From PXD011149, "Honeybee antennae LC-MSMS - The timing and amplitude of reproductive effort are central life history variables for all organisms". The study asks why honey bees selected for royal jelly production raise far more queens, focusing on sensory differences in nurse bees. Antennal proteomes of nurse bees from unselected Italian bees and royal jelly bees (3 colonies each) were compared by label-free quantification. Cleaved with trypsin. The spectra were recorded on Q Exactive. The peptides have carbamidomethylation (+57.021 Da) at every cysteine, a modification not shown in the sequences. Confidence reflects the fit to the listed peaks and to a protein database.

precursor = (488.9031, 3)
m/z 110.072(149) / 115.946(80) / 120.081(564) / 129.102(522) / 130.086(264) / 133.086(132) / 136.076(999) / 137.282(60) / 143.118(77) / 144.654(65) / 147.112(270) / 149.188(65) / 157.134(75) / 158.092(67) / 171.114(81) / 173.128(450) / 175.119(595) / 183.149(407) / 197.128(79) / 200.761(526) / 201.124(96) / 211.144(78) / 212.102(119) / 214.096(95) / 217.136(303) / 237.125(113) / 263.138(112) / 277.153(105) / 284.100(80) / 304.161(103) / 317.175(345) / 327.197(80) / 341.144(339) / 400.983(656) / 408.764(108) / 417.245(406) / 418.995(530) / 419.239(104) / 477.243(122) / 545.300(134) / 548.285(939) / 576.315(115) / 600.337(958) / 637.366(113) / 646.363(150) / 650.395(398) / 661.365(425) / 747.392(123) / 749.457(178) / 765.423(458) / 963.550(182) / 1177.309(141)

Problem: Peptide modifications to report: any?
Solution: Modifications to report: none.

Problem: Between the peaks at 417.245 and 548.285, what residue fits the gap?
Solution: Gap of 131.040 observed, consistent with residue mass 131.040 for methionine (M).

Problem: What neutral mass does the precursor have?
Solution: It is 1463.687 Da, since (m/z − 1.00728) × 3 gives that value.

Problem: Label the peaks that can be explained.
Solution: y1 +R 175.119 | y2 +E 304.161 | y3 +I 417.245 | y4 +M 548.285 | y5 +L 661.365 | y7^2+ +EY 477.243 | y1-NH3 158.092 | b2-NH3 284.100 | int PNE 341.144 | immonium Y 136.076

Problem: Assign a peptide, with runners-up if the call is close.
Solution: WNPNEYLMIER, very strong, 99%